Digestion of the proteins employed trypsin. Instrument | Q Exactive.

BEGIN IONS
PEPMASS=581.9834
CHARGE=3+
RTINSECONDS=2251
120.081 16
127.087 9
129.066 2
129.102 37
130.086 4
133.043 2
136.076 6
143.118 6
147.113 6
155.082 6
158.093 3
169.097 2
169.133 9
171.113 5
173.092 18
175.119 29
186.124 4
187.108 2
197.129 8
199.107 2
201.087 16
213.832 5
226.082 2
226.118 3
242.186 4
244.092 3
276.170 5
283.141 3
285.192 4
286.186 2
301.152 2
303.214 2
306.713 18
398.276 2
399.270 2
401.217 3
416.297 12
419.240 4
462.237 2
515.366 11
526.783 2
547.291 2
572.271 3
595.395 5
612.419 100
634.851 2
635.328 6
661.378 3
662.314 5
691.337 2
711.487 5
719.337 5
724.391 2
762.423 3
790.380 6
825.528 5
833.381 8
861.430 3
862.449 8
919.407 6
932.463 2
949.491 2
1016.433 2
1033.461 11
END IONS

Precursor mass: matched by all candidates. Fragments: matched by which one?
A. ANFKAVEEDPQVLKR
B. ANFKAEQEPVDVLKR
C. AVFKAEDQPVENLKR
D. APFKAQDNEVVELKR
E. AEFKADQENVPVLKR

Best fit: E

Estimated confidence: 99%
Annotated peaks: {"y5": 612.42, "y1": 175.12, "y5(2+)": 306.71, "a2": 173.09, "b2": 201.09, "imm F": 120.08, "y3": 416.30, "b9": 1033.46, "y4": 515.37, "int VP-CO": 169.13, "int VP": 197.13, "b7": 790.38, "b8": 919.41, "y5-NH3": 595.40, "b6": 662.31, "int FK": 276.17, "y7": 825.53, "y6": 711.49, "int LK": 242.19, "y1-NH3": 158.09, "int DQ": 244.09, "y2": 303.21, "b9-NH3": 1016.43, "y11(2+)": 634.85, "y3-NH3": 399.27, "b5": 547.29, "int FKAD": 462.24, "y2-NH3": 286.19}